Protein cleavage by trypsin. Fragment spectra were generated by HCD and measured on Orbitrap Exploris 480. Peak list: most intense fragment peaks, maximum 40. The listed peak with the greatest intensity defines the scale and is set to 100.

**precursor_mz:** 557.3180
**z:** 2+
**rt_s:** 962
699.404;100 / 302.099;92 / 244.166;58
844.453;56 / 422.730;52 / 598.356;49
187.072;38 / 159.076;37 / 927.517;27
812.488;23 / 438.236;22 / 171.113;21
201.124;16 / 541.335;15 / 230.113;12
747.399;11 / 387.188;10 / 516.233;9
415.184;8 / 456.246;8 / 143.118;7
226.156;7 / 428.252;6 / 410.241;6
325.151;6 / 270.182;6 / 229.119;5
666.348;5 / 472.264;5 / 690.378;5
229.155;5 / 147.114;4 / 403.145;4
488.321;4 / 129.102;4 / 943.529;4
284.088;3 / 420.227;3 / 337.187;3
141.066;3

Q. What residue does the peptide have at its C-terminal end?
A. R = arginine.

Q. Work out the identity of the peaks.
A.
143.12	a2
171.11	b2
270.18	b3
422.73	y8++
472.26	y9++
488.32	y4
690.38	y6
747.40	y7
844.45	y8
943.53	y9

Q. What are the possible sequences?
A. {"AVVPGSDVTIR": "99%"}

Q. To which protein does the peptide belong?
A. 3-phosphoshikimate 1-carboxyvinyltransferase (aroA, A0A1M4VY68, Desulfofundulus australicus), residues 246 to 256.

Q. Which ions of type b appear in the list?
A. b2 and b3.